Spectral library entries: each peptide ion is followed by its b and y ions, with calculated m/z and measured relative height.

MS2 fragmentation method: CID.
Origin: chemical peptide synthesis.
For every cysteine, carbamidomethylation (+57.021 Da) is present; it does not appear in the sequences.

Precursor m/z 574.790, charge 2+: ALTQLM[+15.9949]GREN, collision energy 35
    482.729:100% (y8^2)
    622.261:39% (y5)
    475.226:38% (y4)
    735.345:33% (y6)
    508.763:20% (b9^2)
    674.354:18% (b6)
    887.477:17% (b8)
    964.452:17% (y8)
    527.319:13% (b5)
    1016.519:12% (b9)
    863.404:11% (y7)
    444.242:10% (b8^2)
    539.271:10% (y9^2)
    286.176:6% (b3)
    414.235:6% (b4)
    418.204:6% (y3)
    432.206:5% (y7^2)
    262.103:4% (y2)
    185.128:3% (b2)
    731.376:3% (b7)
    311.634:2% (y5^2)
    368.176:2% (y6^2)

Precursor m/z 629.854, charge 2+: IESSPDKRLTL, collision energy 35
    508.790:100% (y9^2)
    573.312:70% (y10^2)
    842.509:43% (y7)
    564.306:34% (b10^2)
    1016.573:34% (y9)
    421.758:27% (y7^2)
    243.134:17% (b2)
    465.274:14% (y8^2)
    502.335:10% (y4)
    929.541:10% (y8)
    417.198:5% (b4)
    745.457:5% (y6)
    330.166:4% (b3)
    457.241:4% (b8^2)
    513.783:4% (b9^2)
    233.150:2% (y2)
    315.719:2% (y5^2)
    514.251:2% (b5)
    913.474:2% (b8)
    1145.616:2% (y10)
    757.373:1% (b7)

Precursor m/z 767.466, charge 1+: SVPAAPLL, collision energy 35
    581.366:100% (y6)
    342.239:47% (y3)
    426.235:42% (b5)
    636.372:32% (b7)
    413.276:10% (y4)
    523.287:7% (b6)
    355.198:4% (b4)
    284.160:2% (b3)
    484.313:2% (y5)

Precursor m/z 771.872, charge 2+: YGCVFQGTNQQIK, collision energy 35
    788.426:100% (y7)
    1063.553:80% (y9)
    916.485:47% (y8)
    755.318:41% (b6)
    381.123:29% (b3)
    627.260:21% (b5)
    630.357:20% (y5)
    731.405:20% (y6)
    480.191:18% (b4)
    661.830:18% (y11^2)
    1162.621:15% (y10)
    1396.631:13% (b12)
    1283.547:10% (b11)
    516.314:9% (y4)
    260.197:6% (y2)
    388.255:6% (y3)
    1027.430:6% (b9)
    1155.489:6% (b10)
    690.340:5% (y12^2)
    913.387:5% (b8)
    1379.674:5% (y12)
    581.814:4% (y10^2)
    812.340:4% (b7)
    532.280:2% (y9^2)

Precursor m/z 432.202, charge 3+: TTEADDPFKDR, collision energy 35
    546.751:100% (y9^2)
    332.145:48% (b3)
    482.230:19% (y8^2)
    203.103:17% (b2)
    597.275:15% (y10^2)
    389.198:13% (y6^2)
    175.119:9% (y1)
    446.712:3% (y7^2)
    633.236:3% (b6)
    518.209:2% (b5)
    662.362:2% (y5)

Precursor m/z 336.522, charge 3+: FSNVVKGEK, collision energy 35
    430.745:100% (y8^2)
    387.229:15% (y7^2)
    330.208:6% (y6^2)
    448.219:4% (b4)
    147.113:3% (y1)
    235.108:3% (b2)
    461.272:3% (y4)
    560.340:3% (y5)
    280.674:2% (y5^2)
    231.140:1% (y4^2)
    659.409:1% (y6)

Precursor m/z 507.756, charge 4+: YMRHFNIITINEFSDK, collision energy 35
    589.628:100% (b14^3)
    370.167:78% (y6^2)
    349.172:76% (y3)
    496.240:76% (y4)
    588.803:75% (b9^2)
    702.366:58% (b11^2)
    645.345:48% (b10^2)
    766.888:45% (b12^2)
    425.195:40% (b6^2)
    625.283:40% (y5)
    739.326:40% (y6)
    468.580:31% (b11^3)
    538.279:25% (b8^2)
    481.737:16% (b7^2)
    392.871:13% (b9^3)
    248.624:10% (y4^2)
    226.110:6% (b3^2)
    430.566:6% (b10^3)
    647.338:6% (y11^2)
    313.145:5% (y5^2)
    359.188:5% (b8^3)
    426.709:5% (y7^2)
    560.617:5% (b13^3)
    262.140:4% (y2)
    451.212:4% (b3)
    622.317:4% (y15^3)
    294.639:1% (b4^2)
    295.111:1% (b2)
    368.173:1% (b5^2)
    477.232:1% (y8^2)
    588.271:1% (b4)
    720.872:1% (y12^2)

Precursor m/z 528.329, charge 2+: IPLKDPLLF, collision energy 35
    471.787:100% (y8^2)
    445.789:42% (b8^2)
    777.487:24% (b7)
    890.571:13% (b8)
    279.170:11% (y2)
    389.247:11% (b7^2)
    845.513:11% (y7)
    166.086:5% (y1)
    942.566:5% (y8)
    211.144:4% (b2)
    567.350:4% (b5)
    732.429:4% (y6)
    489.307:3% (y4)
    284.179:2% (b5^2)
    324.228:2% (b3)
    423.260:2% (y7^2)
    452.323:2% (b4)
    664.403:2% (b6)
    604.334:1% (y5)

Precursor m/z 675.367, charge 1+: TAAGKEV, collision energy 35
    558.288:100% (b6)
    429.246:37% (b5)
    503.282:25% (y5)
    301.151:10% (b4)
    432.245:9% (y4)
    375.224:6% (y3)
    244.129:3% (b3)